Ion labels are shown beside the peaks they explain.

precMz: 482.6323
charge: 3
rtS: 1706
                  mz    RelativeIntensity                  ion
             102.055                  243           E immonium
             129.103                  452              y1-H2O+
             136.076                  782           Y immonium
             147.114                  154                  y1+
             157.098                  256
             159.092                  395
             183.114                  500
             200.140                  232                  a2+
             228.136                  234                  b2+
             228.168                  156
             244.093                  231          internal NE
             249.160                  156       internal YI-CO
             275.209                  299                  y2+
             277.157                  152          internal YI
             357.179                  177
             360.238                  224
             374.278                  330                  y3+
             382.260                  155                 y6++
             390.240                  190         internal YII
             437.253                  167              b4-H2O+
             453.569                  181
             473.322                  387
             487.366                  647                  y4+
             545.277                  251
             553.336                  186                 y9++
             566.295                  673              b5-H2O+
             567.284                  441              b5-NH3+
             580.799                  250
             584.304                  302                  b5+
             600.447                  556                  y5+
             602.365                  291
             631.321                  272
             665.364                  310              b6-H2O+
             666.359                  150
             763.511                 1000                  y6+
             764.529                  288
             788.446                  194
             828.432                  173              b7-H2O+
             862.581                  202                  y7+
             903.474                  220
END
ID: QVLNEVYIIVKK (99%)
Modifications: none
Formula: C68H116N16O18
Calculated monoisotopic mass: 1444.8654 Da
Precursor error: +6.7 ppm
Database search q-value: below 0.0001
Protein's organism: Methanococcus maripaludis
Order not fixed by the main ion series: Q1-V2, N4-E5
Likely interfering peptide: SPTAWDWELGRK (3+, m/z 482.58): 357.179 b4+ | 360.238 y3+ | 473.322 y4+ | 602.365 y5+ | 788.446 y6+ | 903.474 y7+

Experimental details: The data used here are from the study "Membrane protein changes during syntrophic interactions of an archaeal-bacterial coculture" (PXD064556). Species in the dataset: Nitratidesulfovibrio vulgaris str. Hildenborough and Methanococcus maripaludis S2. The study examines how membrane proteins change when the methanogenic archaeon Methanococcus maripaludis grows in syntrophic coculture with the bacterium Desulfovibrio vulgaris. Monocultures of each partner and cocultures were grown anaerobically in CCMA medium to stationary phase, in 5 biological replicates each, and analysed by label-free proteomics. Protein cleavage by trypsin. Fragmentation by HCD; spectra measured on Orbitrap Exploris 480.